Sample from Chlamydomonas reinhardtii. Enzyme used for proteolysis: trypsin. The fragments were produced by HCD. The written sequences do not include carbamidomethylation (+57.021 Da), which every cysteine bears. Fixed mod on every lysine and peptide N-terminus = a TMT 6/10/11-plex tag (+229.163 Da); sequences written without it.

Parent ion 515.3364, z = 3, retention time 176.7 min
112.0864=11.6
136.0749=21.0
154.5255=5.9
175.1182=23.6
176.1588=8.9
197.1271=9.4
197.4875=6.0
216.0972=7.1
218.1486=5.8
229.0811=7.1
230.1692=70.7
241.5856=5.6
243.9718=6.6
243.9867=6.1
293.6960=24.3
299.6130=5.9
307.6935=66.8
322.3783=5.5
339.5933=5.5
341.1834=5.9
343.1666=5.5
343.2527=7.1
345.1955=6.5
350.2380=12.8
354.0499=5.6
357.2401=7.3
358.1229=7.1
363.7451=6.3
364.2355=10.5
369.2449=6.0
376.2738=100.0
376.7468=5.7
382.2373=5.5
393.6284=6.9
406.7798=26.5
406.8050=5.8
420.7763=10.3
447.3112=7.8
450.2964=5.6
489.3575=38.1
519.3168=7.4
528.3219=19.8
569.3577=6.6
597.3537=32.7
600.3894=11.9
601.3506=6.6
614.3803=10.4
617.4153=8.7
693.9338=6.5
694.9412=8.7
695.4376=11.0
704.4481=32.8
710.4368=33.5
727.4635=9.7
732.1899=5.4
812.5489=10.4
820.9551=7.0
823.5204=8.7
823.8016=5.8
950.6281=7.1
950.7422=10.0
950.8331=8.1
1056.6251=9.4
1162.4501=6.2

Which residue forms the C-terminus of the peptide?
Lysine [K].

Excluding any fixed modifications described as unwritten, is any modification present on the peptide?
Modifications to report: none.

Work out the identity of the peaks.
112.09 -> immonium R-NH3 | 216.10 -> SQ internal | 230.17 -> whole tag | 307.69 -> b3²⁺ | 364.24 -> b4²⁺ | 376.27 -> y1 | 420.78 -> b5²⁺ | 489.36 -> y2 | 519.32 -> b7-H2O²⁺ | 528.32 -> b7²⁺ | 597.35 -> b3-NH3 | 600.39 -> y3-NH3 | 614.38 -> b3 | 617.42 -> y3 | 704.45 -> y4 | 710.44 -> b4-NH3 | 727.46 -> b4 | 823.52 -> b5-NH3

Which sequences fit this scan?
#1 RVELLSQLK: very strong